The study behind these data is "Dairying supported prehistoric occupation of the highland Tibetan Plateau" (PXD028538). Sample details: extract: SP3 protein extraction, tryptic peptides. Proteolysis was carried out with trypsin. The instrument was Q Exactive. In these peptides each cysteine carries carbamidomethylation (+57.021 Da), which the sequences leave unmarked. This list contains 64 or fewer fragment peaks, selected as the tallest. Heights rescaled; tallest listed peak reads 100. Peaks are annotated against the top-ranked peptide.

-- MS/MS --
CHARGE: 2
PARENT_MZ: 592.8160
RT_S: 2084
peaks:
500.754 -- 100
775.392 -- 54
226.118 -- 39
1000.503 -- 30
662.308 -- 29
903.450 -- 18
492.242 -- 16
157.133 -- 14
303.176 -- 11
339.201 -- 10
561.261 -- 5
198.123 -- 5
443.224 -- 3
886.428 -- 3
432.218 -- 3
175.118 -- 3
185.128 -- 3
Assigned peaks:
ion	m/z
y1	175.118
y2	303.176
y3	432.218
y4	561.261
y5	662.308
y6	775.392
y7	903.450
y8	1000.503
y8++	500.754
b2	185.128
y7-NH3	886.428
y7-H2O++	443.224
y8-NH3++	492.242
a2	157.133
internal PQ-CO	198.123
internal PQ	226.118
internal LPQ	339.201
Proposed sequence: ALPQLTEEQR, 99%
Formula: C50H85N15O18
Calculated monoisotopic mass: 1183.6197 Da
Explained intensity: 100%
Bond coverage: 8 of 9
Measured neutral mass: 1183.617 Da
Specificity: one end was not made by the enzyme
Order not shown by the fragments: A1-L2